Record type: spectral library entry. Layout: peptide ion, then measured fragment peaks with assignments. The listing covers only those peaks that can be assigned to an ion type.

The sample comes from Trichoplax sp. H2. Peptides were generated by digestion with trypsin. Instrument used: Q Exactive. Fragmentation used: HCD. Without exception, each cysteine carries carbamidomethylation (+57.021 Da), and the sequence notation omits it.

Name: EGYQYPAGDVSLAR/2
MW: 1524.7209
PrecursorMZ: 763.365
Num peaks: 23
136.08 62 Y immonium
175.12 8 y1
187.07 8 b2
221.09 2 GY internal
246.15 3 y2
264.14 4 YQ-28 internal
292.13 22 YQ internal
322.14 2 a3
332.12 13 b3-18
341.15 2 PAGD internal
349.15 17 GYQ internal
350.14 5 b3
446.27 4 y4
460.18 15 b4-18
478.19 4 b4
545.34 17 y5
623.25 5 b5-18
641.26 4 b5
717.39 8 y7
788.42 4 y8
885.48 100 y9
1031.53 3 y10-17
1048.54 21 y10
Match probability: 0.99

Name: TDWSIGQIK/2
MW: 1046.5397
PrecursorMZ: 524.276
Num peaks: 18
74.06 14 a1
84.04 15 Q-17 immonium
84.08 16 K-17 immonium
86.10 100 L/I immonium
88.04 8 D immonium
101.07 4 Q immonium
129.10 21 y1-18
130.09 4 y1-17
147.11 17 y1
159.09 27 W immonium
189.09 7 a2
217.08 11 b2
299.17 3 IGQ internal
445.28 9 y4
558.36 3 y5
645.39 15 y6
770.35 4 b7-18
831.46 8 y7
Match probability: 0.99